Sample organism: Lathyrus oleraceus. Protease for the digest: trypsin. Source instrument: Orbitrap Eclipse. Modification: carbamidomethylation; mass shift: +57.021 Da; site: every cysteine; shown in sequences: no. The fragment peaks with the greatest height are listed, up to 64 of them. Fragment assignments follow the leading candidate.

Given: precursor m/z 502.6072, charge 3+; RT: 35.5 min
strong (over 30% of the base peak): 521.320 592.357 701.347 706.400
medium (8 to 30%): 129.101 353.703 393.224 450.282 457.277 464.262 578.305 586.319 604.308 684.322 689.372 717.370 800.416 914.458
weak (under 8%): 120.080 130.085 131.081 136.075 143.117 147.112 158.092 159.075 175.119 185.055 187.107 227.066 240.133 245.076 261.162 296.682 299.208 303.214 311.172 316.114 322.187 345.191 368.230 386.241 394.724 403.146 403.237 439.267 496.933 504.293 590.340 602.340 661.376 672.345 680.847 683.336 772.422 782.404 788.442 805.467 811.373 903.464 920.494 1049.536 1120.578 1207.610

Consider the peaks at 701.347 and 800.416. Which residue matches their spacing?
With a residue mass of 99.068, valine (V) matches the gap of 99.069.

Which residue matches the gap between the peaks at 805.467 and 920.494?
The peaks are 115.027 apart, matching aspartate (D) with residue mass 115.027.

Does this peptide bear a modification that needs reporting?
No modifications to list.

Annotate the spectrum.
  147.112 y1 +K
  303.214 y2 +R
  450.282 y3 +F
  521.320 y4 +A
  261.162 y4²⁺
  592.357 y5 +A
  296.682 y5²⁺
  706.400 y6 +N
  353.703 y6²⁺
  805.467 y7 +V
  403.237 y7²⁺
  920.494 y8 +D
  1049.536 y9 +E
  1120.578 y10 +A
  1207.610 y11 +S
  604.308 y11²⁺
  299.208 b3 +KGI
  386.241 b4 +S
  457.277 b5 +A
  586.319 b6 +E
  701.347 b7 +D
  800.416 b8 +V
  914.458 b9 +N
  129.101 y1-H2O
  130.085 y1-NH3
  504.293 y4-NH3
  345.191 y6-NH3²⁺
  788.442 y7-NH3
  394.724 y7-NH3²⁺
  903.464 y8-NH3
  680.847 y13-NH3²⁺
  368.230 b4-H2O
  439.267 b5-H2O
  683.336 b7-H2O
  684.322 b7-NH3
  782.404 b8-H2O
  772.422 a8
  496.933 precursor-NH3³⁺
  131.081 int(SA-CO)
  159.075 int(SA)
  227.066 int(ED-H2O)
  245.076 int(ED)
  316.114 int(AED)
  403.146 int(SAED)
  120.080 imm(F)

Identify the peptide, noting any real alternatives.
{"KGISAEDVNAAFRK": "99%"}

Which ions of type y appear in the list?
y1, y2, y3, y4, y5, y6, y7, y8, y9, y10 and y11.